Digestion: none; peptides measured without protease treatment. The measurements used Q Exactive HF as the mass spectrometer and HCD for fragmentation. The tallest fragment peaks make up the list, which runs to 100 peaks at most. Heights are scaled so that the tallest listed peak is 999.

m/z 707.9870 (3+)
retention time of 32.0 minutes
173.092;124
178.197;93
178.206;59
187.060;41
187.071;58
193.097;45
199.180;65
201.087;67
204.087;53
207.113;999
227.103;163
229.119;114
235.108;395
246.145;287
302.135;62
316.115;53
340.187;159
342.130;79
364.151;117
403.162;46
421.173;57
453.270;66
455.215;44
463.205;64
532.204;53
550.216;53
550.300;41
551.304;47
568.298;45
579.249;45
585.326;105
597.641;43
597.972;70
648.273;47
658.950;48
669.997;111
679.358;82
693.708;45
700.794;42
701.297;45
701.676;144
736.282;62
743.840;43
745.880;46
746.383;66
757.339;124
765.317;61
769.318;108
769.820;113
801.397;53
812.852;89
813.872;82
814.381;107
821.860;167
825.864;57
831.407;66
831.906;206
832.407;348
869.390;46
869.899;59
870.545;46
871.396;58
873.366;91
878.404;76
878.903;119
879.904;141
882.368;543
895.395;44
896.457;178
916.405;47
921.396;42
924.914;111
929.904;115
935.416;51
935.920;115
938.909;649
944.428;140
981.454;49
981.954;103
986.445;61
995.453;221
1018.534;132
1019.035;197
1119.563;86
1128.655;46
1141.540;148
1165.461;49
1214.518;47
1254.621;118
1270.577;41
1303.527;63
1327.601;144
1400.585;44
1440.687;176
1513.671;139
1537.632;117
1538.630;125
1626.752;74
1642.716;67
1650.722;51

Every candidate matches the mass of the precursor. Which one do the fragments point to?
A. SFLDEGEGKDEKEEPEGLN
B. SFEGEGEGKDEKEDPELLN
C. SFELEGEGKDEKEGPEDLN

Best fit: B
Matching b and y ions: 5 for A, 16 for B and 7 for C.

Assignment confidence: high
Labelled peaks:
187.07,EG internal
207.11,a2
227.10,PE internal
229.12,y2-NH3
235.11,b2
246.15,y2
316.12,EGE internal
340.19,PEL internal
342.13,EDP internal
364.15,b3
403.16,b4-H2O
421.17,b4
453.27,PELL internal
455.22,DPEL internal
532.20,b5-H2O
550.22,b5
568.30,y5-NH3
585.33,y5
736.28,b7
769.32,b14^2
769.82,b14^2 13C
871.40,y16-NH3^2
873.37,b16-H2O^2
879.90,y16^2
882.37,b16^2
921.40,b9
929.90,b17-H2O^2
935.42,y17-H2O^2
935.92,y17-NH3^2
938.91,b17^2
944.43,y17^2
986.45,b18-H2O^2
995.45,b18^2
1165.46,b11
1537.63,b14
1538.63,b14 13C